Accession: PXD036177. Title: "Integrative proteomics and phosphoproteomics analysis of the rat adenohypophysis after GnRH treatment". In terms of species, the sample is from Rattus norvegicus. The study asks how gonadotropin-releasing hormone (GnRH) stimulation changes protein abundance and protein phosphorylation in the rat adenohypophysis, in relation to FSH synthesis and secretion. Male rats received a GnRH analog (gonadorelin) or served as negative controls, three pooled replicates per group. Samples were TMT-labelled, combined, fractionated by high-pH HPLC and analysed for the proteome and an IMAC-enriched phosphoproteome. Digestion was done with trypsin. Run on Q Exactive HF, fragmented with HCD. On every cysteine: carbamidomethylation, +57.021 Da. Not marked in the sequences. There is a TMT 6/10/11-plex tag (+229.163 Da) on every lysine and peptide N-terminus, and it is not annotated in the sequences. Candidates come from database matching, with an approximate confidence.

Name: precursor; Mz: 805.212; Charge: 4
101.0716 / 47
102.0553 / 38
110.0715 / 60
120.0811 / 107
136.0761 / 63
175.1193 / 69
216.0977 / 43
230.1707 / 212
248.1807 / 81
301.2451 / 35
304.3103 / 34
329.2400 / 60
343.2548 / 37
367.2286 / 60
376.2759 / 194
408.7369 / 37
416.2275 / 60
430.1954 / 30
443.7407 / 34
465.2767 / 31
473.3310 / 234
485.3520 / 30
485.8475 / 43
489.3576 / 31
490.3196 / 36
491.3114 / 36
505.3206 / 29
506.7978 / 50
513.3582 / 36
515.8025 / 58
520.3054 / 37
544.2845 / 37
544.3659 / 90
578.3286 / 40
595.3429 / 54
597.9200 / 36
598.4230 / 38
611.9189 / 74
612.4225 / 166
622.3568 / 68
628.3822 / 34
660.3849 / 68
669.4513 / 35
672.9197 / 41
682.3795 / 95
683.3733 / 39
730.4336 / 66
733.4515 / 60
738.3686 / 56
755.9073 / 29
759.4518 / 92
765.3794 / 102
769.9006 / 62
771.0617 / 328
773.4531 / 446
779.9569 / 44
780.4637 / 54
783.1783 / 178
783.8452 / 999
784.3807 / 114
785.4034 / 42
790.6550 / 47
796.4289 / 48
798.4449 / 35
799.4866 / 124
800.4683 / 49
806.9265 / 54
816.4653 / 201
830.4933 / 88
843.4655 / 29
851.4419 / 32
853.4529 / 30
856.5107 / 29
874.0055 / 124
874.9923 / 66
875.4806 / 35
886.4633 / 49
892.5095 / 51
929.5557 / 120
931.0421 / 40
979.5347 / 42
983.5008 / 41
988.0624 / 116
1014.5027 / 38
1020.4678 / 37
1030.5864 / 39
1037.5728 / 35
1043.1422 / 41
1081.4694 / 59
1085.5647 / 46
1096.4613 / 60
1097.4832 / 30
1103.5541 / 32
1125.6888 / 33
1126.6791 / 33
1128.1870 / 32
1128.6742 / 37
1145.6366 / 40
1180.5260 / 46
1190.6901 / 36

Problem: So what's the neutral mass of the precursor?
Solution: Result 3216.819 Da; calc: (m/z − 1.00728) × 4.

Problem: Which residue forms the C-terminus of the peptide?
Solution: The residue is lysine (K).

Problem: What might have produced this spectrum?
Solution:
#1 ISTEVGITNVDLSTVDKDQSIAPK, 99%

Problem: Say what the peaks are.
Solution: 101.0716 Imm-Q, 102.0553 Imm-E, 230.1707 whole tag, 343.2548 b1, 376.2759 y1, 430.1954 int. TNVD, 473.3310 y2, 520.3054 y10^3, 544.3659 y3, 660.3849 b4, 672.9197 y8^2, 730.4336 y9^2, 759.4518 b5, 779.9569 y10^2, 780.4637 y10^2 isotope, 798.4449 b6-H2O, 816.4653 b6, 830.4933 y11^2, 874.0055 y12^2, 929.5557 b7, 979.5347 y14-NH3^2, 988.0624 y14^2, 1030.5864 b8